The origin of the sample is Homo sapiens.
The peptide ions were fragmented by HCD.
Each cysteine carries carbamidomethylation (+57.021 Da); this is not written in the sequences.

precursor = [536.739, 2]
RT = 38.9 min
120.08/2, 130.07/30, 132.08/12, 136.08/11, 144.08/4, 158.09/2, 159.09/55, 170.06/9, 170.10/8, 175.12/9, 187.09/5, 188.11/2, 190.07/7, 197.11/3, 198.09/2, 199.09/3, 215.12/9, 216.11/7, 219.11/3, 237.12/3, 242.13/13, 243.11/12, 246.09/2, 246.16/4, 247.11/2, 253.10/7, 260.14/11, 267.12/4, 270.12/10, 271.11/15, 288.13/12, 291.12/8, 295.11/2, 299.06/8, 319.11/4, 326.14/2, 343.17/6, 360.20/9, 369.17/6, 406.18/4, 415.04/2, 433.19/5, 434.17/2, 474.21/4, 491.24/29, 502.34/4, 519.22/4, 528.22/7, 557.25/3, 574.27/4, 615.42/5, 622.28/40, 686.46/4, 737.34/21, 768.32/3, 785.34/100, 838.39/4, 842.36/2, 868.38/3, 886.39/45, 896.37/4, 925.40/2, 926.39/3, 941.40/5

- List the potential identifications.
  WTYMMNAR - confident

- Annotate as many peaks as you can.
  136.08  Imm-Y
158.09  y1-NH3
159.09  Imm-W
175.12  y1
246.09  int(MN)
246.16  y2
260.14  a2
267.12  int(YM-CO)
270.12  b2-H2O
288.13  b2
295.11  int(YM)
343.17  y3-NH3
360.20  y3
433.19  b3-H2O
474.21  y4-NH3
491.24  y4
528.22  precursor-NH3++
622.28  y5
768.32  y6-NH3
785.34  y6
868.38  y7-H2O
886.39  y7